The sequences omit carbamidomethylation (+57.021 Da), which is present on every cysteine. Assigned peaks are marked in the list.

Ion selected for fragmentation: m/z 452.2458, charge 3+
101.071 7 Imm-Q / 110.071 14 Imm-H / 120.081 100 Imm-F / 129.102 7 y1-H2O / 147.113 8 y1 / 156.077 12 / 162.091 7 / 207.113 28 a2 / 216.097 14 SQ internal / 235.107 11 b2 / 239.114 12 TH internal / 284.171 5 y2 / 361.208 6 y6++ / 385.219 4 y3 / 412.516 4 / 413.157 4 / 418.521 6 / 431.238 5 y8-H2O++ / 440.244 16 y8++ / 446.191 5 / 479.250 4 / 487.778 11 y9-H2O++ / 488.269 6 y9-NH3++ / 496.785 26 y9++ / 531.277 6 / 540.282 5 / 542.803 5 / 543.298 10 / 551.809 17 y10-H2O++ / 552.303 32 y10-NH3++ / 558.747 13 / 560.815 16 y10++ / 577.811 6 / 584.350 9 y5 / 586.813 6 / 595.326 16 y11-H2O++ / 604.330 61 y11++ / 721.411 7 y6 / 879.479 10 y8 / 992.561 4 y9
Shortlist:
1. FSQLSAHAKTHK: 99%
Mods: none
Theoretical neutral mass: 1353.7153 Da
Error: +0.2 ppm
Bonds covered: 9 of 11
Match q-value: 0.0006
Neutral mass: 1353.716 Da

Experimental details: Sample conditions: run type: standard; material: synthetic tryptic peptide pool. The fragmentation method was HCD, and the measurements were made on Orbitrap Fusion ETD. Source: synthetic peptides.